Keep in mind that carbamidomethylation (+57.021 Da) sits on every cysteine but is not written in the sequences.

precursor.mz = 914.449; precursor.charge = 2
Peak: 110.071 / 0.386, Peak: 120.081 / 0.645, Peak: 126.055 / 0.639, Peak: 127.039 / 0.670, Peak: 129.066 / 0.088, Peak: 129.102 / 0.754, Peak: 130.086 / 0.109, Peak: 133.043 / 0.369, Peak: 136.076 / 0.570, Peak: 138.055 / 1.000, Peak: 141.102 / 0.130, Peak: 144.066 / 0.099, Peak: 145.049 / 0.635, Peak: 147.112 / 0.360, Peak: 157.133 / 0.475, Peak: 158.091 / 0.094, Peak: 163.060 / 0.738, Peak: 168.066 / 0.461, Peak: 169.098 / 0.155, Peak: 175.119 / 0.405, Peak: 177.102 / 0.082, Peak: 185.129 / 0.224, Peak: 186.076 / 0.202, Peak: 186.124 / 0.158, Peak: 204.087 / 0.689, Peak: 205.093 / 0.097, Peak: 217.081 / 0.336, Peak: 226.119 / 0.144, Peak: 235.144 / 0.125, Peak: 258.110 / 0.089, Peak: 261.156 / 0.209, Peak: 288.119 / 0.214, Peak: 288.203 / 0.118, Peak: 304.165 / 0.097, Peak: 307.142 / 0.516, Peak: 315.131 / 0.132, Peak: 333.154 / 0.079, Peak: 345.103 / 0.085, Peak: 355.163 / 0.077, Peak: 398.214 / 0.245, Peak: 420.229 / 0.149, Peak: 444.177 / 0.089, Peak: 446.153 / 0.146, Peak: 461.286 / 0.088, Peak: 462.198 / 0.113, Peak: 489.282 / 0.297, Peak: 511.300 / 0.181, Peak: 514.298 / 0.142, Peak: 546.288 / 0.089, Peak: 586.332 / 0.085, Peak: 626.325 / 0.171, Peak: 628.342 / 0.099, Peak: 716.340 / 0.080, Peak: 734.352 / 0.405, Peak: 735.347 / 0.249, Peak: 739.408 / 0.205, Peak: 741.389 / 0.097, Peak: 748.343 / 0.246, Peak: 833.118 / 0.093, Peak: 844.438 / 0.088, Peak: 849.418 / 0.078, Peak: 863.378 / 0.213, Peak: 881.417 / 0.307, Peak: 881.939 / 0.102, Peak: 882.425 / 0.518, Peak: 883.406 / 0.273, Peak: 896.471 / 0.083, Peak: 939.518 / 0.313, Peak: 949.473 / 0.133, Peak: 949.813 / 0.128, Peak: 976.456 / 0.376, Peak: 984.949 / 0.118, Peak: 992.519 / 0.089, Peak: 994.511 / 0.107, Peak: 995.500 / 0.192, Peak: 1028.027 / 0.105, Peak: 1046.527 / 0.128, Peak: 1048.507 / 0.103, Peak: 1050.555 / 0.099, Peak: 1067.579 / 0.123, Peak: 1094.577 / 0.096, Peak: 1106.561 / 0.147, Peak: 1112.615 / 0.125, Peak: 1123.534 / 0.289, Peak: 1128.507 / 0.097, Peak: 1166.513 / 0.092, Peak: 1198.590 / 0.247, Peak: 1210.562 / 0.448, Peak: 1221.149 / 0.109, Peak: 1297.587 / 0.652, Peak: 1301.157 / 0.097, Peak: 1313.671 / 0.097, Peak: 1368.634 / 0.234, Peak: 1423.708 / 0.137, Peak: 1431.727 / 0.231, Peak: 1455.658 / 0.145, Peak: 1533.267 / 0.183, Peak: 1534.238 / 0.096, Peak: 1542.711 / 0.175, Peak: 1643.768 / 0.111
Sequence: AITDNDMQSILDLHNK
Reliability: 0.99
PTMs: none | Cleavages seen: 11 of 15 | Source protein: Cysteine-rich secretory protein LCCL domain-containing 1 (CRISPLD1, Q9H336) | Residues: 56-71
Peak annotations:
| m/z | ion |
|---|---|
| 129.102 | y(1)-18 |
| 157.133 | a(2) |
| 110.071 | immonium H |
| 147.112 | y(1) |
| 939.518 | y(8) |
| 398.214 | y(3) |
| 185.129 | b(2) |
| 261.156 | y(2) |
| 739.408 | y(6) |
| 511.300 | y(4) |
| 1542.711 | y(13) |
| 626.325 | y(5) |
| 1067.579 | y(9) |
| 1643.768 | y(14) |
| 130.086 | y(1)-17 |
| 1050.555 | y(9)-17 |
| 1313.671 | y(11) |

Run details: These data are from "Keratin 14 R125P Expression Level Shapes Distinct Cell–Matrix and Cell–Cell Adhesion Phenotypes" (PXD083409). Organism(s): Homo sapiens. Enzymatic digestion was performed using trypsin. Analysis was carried out on Q Exactive HF.